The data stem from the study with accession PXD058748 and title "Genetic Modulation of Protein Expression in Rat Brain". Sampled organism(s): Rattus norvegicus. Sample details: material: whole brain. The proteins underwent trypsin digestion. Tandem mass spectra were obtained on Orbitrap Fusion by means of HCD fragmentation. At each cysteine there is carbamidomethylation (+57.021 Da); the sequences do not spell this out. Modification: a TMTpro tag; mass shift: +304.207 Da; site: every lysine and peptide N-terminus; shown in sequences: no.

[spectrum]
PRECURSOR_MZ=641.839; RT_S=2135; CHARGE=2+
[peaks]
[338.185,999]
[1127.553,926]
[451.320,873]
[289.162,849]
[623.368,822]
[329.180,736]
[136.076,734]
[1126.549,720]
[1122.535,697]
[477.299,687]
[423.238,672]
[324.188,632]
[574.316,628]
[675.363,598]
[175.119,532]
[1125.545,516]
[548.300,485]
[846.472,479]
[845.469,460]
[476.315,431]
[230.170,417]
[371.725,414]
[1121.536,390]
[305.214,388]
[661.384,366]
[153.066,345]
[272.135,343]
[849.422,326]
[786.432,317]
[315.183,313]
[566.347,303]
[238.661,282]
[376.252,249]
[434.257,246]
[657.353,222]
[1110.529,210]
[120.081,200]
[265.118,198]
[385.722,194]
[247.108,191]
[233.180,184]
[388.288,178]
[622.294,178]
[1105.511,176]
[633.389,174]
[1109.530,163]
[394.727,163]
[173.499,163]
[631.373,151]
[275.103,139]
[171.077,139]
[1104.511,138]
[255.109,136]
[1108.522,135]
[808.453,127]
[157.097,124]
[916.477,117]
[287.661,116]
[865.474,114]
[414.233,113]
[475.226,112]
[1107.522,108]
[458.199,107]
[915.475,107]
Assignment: ENIFGENR
Assignment confidence: 0.99
Other candidates: none close
PTMs: only the fixed ones; Source protein: Protein kinase C delta type (Prkcd, P09215); Measured neutral mass: 1281.663 Da; Residues whose order the peaks leave open: none
Annotation: y1 (175.119); y2 (289.162); y4 (475.226); y5 (622.294); y7 (849.422); b1 (434.257); b2 (548.300); b3 (661.384); b4 (808.453); b5 (865.474); y2-NH3 (272.135); y4-NH3 (458.199); a3 (633.389); Imm-F (120.081); tag ion (305.214)